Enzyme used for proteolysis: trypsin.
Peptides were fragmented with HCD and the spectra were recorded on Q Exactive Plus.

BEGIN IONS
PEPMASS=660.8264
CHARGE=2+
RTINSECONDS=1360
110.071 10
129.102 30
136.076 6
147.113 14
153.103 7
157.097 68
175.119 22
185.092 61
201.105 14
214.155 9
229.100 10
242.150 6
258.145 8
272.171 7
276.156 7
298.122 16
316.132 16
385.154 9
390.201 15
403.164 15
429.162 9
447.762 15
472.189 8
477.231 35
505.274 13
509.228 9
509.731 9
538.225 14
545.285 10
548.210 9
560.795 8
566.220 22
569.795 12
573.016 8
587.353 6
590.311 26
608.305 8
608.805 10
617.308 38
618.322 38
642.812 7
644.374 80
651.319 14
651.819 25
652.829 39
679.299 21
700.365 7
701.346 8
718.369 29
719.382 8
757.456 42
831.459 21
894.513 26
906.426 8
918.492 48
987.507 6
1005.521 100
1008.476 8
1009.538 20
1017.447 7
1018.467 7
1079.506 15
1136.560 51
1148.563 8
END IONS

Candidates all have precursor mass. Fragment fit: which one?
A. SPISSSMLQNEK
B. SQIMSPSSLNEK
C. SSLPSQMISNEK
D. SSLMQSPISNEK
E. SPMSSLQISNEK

SPMSSLQISNEK, labeled E.

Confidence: 99%
Marked peaks: y1-H2O = 129.102, y1 = 147.113, a2 = 157.097, b2 = 185.092, PM-CO internal = 201.105, LQ-CO internal = 214.155, PM internal = 229.100, LQ internal = 242.150, y2-H2O = 258.145, y2 = 276.156, b3-H2O = 298.122, b3 = 316.132, b4-H2O = 385.154, y3 = 390.201, b4 = 403.164, b5-H2O = 472.189, y4 = 477.231, y5 = 590.311, y11-H2O 2+ = 608.305, y11-NH3 2+ = 608.805, y11 2+ = 617.308, prec-H2O 2+ = 651.819, y6-H2O = 700.365, y6-NH3 = 701.346, y6 = 718.369, y7 = 831.459, y8 = 918.492, y9-H2O = 987.507, y9 = 1005.521, y10 = 1136.560